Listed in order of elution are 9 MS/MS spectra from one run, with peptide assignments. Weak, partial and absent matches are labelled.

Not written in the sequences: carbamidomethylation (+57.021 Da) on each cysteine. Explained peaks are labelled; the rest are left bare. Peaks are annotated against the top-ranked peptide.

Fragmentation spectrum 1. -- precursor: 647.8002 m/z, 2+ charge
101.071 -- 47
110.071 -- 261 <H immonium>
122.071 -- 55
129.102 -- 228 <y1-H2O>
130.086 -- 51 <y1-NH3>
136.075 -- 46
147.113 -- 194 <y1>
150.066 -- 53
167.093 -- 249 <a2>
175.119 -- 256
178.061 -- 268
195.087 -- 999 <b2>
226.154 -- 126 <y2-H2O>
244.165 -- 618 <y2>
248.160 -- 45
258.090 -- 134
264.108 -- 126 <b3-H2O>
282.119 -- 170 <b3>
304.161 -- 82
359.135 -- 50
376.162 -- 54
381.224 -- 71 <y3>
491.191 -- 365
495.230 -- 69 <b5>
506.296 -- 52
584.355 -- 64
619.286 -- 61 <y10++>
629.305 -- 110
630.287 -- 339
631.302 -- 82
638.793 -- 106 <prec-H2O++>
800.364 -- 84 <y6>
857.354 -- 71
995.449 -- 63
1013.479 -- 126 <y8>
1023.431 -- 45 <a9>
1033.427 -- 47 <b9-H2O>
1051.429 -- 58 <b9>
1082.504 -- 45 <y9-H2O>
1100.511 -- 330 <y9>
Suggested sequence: GHSNVW[+31.9898]NSHPK [very likely, 85%]; else something else [long shot, 15%]
Elemental formula: C55H79N19O18
Calculated mass: 1293.5850 Da
Bonds covered: 7 of 10
Neutral mass: 1293.586 Da
Stretches of unproven order: N4-V5, W6-S8

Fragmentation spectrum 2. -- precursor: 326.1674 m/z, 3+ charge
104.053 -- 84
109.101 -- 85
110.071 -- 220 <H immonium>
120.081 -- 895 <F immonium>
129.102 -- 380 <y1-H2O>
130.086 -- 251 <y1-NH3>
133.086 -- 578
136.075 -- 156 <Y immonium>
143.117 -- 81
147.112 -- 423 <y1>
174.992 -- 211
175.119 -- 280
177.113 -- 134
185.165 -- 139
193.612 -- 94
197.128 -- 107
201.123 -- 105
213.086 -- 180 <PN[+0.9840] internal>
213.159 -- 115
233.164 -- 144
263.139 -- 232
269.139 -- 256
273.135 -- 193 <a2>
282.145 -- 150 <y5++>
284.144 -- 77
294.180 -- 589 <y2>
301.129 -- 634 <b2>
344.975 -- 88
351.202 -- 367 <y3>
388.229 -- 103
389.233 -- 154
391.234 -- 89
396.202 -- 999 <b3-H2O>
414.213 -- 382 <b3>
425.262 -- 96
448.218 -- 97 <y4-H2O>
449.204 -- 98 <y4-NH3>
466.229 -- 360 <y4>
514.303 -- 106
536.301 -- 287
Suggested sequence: HYLPN[+0.9840]GFK [near certain, 99%]
Elemental formula: C47H65N11O12
Calculated mass: 975.4814 Da
Bonds covered: 6 of 7
Neutral mass: 975.480 Da
Stretches of unproven order: H1-Y2

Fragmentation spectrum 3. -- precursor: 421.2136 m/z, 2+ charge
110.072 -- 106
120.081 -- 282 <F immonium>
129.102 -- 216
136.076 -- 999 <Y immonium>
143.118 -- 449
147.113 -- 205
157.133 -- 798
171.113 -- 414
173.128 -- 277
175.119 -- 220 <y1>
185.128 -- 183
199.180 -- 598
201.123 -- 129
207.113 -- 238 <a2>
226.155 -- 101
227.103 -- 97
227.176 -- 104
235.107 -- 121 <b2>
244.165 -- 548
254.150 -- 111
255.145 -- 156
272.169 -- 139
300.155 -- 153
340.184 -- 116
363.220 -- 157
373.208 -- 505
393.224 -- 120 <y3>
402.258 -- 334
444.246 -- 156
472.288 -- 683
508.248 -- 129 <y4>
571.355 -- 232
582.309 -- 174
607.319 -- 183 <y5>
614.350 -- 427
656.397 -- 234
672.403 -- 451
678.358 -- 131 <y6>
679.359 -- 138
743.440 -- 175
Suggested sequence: YAVDAFR [very likely, 85%]; else something else [long shot, 15%]
Elemental formula: C39H56N10O11
Calculated mass: 840.4130 Da
Bonds covered: 5 of 6
Neutral mass: 840.413 Da
Specificity: one end was not made by the enzyme
Stretches of unproven order: A5-F6

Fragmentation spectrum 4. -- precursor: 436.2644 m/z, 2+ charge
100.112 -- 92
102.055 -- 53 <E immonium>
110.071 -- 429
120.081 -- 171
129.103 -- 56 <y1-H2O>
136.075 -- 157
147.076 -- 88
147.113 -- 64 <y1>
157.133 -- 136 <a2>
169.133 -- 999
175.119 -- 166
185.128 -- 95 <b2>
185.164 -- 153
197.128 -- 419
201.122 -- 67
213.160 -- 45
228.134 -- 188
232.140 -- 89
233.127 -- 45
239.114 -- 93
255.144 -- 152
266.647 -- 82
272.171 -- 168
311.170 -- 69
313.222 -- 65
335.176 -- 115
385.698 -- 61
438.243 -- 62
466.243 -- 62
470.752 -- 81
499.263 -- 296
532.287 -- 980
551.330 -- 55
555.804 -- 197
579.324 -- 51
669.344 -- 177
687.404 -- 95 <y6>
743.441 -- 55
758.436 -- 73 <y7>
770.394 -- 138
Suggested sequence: LALNIAEK [long shot, 30%]; else LAIDQALK [long shot, 15%]; else something else [toss-up, 55%]
Neutral mass: 870.514 Da

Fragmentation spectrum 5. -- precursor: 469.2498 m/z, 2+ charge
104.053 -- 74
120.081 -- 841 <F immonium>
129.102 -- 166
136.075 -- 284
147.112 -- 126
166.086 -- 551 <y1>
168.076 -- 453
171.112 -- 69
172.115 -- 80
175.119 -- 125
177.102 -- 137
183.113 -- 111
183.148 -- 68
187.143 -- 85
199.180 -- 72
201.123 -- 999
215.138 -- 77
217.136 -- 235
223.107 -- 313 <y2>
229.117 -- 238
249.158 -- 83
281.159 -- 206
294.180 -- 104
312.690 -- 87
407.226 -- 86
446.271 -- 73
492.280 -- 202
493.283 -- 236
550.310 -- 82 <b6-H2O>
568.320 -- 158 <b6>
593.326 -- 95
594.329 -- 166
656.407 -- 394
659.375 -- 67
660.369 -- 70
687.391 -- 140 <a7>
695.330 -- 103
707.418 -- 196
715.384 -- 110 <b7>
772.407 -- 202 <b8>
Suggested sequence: RPVGASFGF [toss-up, 55%]; else something else [toss-up, 45%]
Neutral mass: 936.485 Da

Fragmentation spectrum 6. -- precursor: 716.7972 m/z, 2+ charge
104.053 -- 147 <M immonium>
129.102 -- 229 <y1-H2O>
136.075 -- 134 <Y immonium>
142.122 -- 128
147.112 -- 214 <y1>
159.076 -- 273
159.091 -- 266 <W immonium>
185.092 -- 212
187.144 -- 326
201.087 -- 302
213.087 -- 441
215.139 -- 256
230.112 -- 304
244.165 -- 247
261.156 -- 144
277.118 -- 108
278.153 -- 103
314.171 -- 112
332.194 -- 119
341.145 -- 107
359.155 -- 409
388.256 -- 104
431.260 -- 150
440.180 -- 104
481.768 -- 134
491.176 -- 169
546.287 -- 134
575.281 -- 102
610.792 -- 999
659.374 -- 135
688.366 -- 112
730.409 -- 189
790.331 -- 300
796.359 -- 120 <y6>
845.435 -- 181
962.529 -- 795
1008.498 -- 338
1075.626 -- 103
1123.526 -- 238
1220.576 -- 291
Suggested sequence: MDNFEWQDGYK [toss-up, 60%]; else something else [toss-up, 40%]
Neutral mass: 1431.580 Da

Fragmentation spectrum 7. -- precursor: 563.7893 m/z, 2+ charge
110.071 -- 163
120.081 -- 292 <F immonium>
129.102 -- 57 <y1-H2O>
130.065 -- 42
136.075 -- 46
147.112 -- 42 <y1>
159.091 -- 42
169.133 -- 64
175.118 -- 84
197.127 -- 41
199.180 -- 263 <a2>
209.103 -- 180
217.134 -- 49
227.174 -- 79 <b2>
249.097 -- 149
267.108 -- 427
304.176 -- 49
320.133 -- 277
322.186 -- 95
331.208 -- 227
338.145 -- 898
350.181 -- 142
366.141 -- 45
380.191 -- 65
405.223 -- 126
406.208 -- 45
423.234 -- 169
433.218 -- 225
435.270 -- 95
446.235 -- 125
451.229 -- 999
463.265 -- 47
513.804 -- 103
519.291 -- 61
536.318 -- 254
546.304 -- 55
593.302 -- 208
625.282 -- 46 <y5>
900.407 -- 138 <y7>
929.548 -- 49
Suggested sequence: LIFQDFSEK [toss-up, 40%]; else something else [toss-up, 60%]
Neutral mass: 1125.564 Da

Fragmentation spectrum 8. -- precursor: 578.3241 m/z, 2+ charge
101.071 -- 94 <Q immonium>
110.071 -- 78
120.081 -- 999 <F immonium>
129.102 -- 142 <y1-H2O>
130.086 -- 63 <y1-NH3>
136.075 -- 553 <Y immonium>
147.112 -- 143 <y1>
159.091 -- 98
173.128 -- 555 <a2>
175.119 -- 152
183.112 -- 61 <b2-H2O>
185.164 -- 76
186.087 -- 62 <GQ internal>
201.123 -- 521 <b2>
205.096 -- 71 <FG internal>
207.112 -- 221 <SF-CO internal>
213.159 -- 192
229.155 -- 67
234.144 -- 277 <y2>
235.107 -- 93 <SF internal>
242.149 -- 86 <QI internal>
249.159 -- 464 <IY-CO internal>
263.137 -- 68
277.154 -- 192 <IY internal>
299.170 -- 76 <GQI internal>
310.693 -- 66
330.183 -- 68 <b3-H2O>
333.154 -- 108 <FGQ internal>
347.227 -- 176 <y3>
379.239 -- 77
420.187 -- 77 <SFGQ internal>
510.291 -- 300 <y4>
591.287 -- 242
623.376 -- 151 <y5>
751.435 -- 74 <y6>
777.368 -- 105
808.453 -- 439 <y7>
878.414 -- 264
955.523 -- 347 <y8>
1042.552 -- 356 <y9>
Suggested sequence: ISFGQIYLSK [near certain, 99%]
Elemental formula: C55H86N12O15
Calculated mass: 1154.6336 Da
Bonds covered: 9 of 9
Neutral mass: 1154.634 Da
Stretches of unproven order: none

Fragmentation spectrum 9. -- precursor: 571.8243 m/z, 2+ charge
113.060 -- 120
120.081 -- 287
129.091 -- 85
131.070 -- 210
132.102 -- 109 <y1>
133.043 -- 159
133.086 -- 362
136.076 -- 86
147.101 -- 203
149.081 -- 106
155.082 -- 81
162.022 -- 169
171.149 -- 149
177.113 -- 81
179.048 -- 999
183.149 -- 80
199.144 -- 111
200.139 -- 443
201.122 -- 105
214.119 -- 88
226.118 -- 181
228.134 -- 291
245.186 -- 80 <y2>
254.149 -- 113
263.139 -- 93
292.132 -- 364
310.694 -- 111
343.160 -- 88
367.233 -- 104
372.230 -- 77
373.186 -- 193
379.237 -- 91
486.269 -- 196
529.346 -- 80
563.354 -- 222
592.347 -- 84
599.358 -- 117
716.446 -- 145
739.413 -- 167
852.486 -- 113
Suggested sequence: EAVNVSLANLL [toss-up, 40%]; else something else [toss-up, 60%]
Neutral mass: 1141.634 Da

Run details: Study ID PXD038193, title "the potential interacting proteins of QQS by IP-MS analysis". Organism(s): Arabidopsis thaliana. Conditions of this sample: material: anthers; time: flower stage 12-15; genotype: QQS overexpression (35S:QQS-GFP); extract: anti-GFP immunoprecipitation. Protein digestion was performed with trypsin. Peptides were fragmented with HCD and the spectra were recorded on LTQ.